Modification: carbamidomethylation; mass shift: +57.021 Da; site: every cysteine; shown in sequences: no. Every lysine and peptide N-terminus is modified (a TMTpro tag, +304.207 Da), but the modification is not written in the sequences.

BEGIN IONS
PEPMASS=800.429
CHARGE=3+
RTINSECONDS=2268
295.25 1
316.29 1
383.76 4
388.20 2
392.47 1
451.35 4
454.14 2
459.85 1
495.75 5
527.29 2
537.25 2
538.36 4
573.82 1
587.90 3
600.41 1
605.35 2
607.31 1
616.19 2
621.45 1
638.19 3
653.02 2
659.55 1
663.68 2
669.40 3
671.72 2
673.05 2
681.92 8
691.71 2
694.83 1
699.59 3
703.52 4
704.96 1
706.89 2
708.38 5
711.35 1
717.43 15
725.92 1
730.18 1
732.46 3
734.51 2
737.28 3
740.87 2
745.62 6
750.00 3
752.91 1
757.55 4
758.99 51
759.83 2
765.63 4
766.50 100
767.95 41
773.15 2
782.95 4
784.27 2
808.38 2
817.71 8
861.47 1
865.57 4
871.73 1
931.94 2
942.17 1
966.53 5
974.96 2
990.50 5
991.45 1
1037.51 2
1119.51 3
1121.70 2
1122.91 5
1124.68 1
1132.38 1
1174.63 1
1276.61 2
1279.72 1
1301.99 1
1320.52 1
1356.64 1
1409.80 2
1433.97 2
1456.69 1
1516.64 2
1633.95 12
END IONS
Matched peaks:
451.35  y1 +K
538.36  y2 +S
669.40  y3 +M
766.50  y4 +P
383.76  y4^2+
865.57  y5 +V
966.53  y6 +T
1037.51  y7 +A
1124.68  y8 +S
1409.80  y11 +PST
732.46  b4
990.50  b6 +EE
495.75  b6^2+
1174.63  b8 +PS
587.90  b8^2+
681.92  b10^2+ +TS
717.43  b11^2+ +A
767.95  b12^2+ +T
1633.95  b13 +V
817.71  b13^2+
673.05  b10-18^2+
708.38  b11-18^2+
758.99  b12-18^2+
991.45  b6 13C
Putative IDs:
* RAAEEEPSTSATVPMSK 99%
Modified residues: only the fixed ones
Monoisotopic mass: 2398.2659 Da
Share of listed intensity explained: 72%
Source protein: RING-type E3 ubiquitin-protein ligase PPIL2 (PPIL2, Q13356)
Neutral mass: 2398.265 Da

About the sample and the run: Taxon: Homo sapiens. Sample conditions: strain: HEK293T; material: cell lysate, soluble fraction after heating; treatment: thermal gradient 42-62 °C (PISA); fraction: 2. Digested with trypsin. Tandem mass spectra were obtained on Orbitrap Eclipse by means of CID fragmentation. Fragments were measured at unit resolution, so match them within 0.5 m/z.